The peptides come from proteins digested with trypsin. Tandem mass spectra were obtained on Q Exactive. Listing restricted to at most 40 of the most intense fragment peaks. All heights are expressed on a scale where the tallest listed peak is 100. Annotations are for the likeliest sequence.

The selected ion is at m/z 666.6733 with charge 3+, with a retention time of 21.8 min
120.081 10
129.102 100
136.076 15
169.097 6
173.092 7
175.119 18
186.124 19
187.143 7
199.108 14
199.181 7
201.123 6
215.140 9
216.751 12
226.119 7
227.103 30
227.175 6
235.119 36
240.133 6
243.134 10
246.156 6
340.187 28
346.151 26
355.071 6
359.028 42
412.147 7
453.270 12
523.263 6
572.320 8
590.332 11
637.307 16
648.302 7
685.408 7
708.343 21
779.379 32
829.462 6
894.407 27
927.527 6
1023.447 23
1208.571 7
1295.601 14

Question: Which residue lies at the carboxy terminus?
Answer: Arginine, written R.

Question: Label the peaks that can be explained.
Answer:
175.119 y1+
246.156 y2+
523.263 y4+
637.307 y5+
708.343 y6+
779.379 y7+
894.407 y8+
1023.447 y9+
1208.571 y11+
1295.601 y12+
648.302 y12++
235.119 b2+
590.332 b5+
346.151 b3-H2O+
572.320 b5-H2O+
685.408 b6-H2O+
829.462 b8-H2O+
186.124 int GK
199.108 int PE-CO
199.181 int LL-CO
201.123 int IS
215.140 int EL-CO
227.103 int PE
227.175 int LL
243.134 int EL
340.187 int PEL
453.270 int PELL
136.076 Imm-Y

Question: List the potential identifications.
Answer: HPELLISGKEDAANNYAR, high, 99%